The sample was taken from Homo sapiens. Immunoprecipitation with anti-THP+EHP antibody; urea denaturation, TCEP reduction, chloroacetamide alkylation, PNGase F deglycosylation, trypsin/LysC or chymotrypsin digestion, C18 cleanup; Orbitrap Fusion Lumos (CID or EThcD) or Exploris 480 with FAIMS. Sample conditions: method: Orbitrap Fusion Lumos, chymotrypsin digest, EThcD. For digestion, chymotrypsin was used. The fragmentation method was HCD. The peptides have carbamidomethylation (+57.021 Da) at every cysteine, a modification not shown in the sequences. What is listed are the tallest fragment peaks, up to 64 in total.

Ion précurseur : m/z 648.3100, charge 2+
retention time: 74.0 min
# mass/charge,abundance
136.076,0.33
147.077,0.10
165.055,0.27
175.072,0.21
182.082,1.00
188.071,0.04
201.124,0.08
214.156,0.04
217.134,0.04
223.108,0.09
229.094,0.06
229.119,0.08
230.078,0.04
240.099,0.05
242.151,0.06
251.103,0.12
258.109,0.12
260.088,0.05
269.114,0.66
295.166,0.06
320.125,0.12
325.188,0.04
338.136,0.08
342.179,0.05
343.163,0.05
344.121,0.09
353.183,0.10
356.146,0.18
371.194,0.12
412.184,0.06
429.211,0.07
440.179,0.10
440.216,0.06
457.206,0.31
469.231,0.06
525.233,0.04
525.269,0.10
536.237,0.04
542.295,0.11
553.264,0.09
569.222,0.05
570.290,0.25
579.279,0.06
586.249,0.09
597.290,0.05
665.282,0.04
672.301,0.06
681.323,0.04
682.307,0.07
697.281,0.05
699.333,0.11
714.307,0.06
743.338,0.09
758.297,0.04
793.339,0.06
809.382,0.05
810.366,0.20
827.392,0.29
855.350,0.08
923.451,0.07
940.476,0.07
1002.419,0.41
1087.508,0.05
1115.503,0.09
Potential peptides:
* IDNNIEQISSY, almost certain
Modifications: none
Calculated mass: 1294.6041 Da
Explained intensity: 72%
Protein match: Keratin, type I cytoskeletal 10 (KRT10, P13645)
Position in protein: 351-361
Peptide ends: one end was not made by the enzyme
Residues the ladder does not order: I1-D2
Ion assignments:
* 136.076 = imm. Y
* 147.077 = internal SS-CO
* 175.072 = internal SS
* 182.082 = y1
* 201.124 = a2
* 214.156 = internal QI-CO
* 229.094 = internal NN
* 229.119 = b2
* 230.078 = internal DN
* 240.099 = internal EQ-H2O
* 242.151 = internal QI
* 251.103 = y2-H2O
* 258.109 = internal EQ
* 269.114 = y2
* 338.136 = y3-H2O
* 342.179 = internal NNI
* 343.163 = b3
* 344.121 = internal DNN
* 353.183 = internal IEQ-H2O
* 356.146 = y3
* 371.194 = internal IEQ
* 429.211 = a4
* 440.179 = b4-NH3
* 457.206 = b4
* 469.231 = y4
* 542.295 = a5
* 553.264 = b5-NH3
* 570.290 = b5
* 579.279 = y5-H2O
* 597.290 = y5
* 681.323 = b6-H2O
* 682.307 = b6-NH3
* 699.333 = b6
* 809.382 = b7-H2O
* 810.366 = b7-NH3
* 827.392 = b7
* 923.451 = b8-NH3
* 940.476 = b8